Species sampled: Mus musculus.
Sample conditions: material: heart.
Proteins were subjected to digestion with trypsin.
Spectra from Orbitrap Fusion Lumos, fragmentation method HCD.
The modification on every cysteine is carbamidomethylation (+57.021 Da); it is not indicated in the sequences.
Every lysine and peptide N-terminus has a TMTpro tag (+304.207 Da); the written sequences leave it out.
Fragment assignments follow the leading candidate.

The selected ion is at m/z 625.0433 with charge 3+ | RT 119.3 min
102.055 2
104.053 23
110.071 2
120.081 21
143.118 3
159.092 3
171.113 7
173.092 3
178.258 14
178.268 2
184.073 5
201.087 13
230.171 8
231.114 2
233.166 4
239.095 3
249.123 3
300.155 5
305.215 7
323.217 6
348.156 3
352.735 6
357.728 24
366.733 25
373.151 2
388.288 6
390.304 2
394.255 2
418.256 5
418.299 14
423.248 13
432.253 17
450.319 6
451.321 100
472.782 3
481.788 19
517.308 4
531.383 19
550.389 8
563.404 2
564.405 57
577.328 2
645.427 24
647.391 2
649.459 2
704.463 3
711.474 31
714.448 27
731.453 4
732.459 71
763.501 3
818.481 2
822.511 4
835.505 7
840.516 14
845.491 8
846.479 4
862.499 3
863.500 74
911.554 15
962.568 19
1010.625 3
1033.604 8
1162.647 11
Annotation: 451.321 y1+, 564.405 y2+, 711.474 y3+, 840.516 y4+, 911.554 y5+, 1010.625 y6+, 418.299 b1+, 531.383 b2+, 645.427 b3+, 732.459 b4+, 863.500 b5+, 962.568 b6+, 1033.604 b7+, 1162.647 b8+, 822.511 y4-H2O+, 714.448 b4-H2O+, 845.491 b5-H2O+, 846.479 b5-NH3+, 390.304 a1+, 704.463 a4+, 835.505 a5+, 143.118 internal-VA-CO, 171.113 internal-VA, 173.092 internal-AE-CO, 201.087 internal-AE, 231.114 internal-MV, 300.155 internal-VAE, 348.156 internal-AEF, 102.055 E immonium, 104.053 M immonium, 120.081 F immonium, 305.215 intact tag
Proposed peptides:
  LINSMVAEFLK	99%
Modified residues: only the fixed ones | Calculated monoisotopic mass: 1872.1040 Da | Share of listed intensity explained: 74% | Backbone bonds with an ion: 10 of 10 | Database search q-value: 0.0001 | From protein: Adenylyl cyclase-associated protein 2 (Cap2, Q9CYT6) | Protein's organism: Mus musculus